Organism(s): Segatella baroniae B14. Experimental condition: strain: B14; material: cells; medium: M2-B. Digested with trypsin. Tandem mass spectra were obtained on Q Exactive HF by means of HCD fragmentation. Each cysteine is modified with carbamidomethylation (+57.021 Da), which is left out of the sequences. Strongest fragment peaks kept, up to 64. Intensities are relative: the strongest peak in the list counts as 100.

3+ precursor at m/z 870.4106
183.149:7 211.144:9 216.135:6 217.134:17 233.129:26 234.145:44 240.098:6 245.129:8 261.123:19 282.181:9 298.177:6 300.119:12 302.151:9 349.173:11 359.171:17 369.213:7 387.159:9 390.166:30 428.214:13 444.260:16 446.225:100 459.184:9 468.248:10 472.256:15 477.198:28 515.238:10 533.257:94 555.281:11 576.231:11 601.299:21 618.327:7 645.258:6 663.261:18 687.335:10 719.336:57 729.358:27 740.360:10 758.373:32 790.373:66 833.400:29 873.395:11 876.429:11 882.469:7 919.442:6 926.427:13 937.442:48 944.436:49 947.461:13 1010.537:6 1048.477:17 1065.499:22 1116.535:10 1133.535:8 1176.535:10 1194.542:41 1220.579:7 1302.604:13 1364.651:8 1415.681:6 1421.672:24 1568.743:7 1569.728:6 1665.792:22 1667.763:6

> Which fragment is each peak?
ion	m/z
internal-PL-28	183.149
internal-PL	211.144
y2-18	216.135
internal-PF-28	217.134
internal-PY-28	233.129
y2	234.145
internal-PF	245.129
internal-PY	261.123
internal-PLA	282.181
internal-SPL	298.177
internal-SPD	300.119
internal-PFG	302.151
y3	349.173
internal-PFGG	359.171
internal-SPLA	369.213
internal-EPY	390.166
y4-18	428.214
y4	446.225
internal-PFGGI	472.256
internal-PYES	477.198
y5	533.257
b5	576.231
internal-PFGGIE	601.299
b6-18	645.258
b6	663.261
internal-PYESPL	687.335
y6	719.336
y7	790.373
y15^2	833.400
b8	873.395
b9-18	926.427
y8	937.442
b9	944.436
y9-17	1048.477
y9	1065.499
y10-18	1176.535
y10	1194.542
b13	1302.604
y12	1364.651
b14	1415.681
y13	1421.672
y14	1568.743
y15	1665.792

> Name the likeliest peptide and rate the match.
GEPYESPLAPFGGIEQFAWSPDSK
Probability correct: 99%

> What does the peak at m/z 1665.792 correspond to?
m/z 1665.792 corresponds to y15, i.e. the last 15 residues (PFGGIEQFAWSPDSK), charge 1+.

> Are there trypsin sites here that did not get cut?
No missed sites.

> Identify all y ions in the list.
y2, y3, y4, y5, y6, y7, y8, y9, y10, y12, y13, y14 and y15.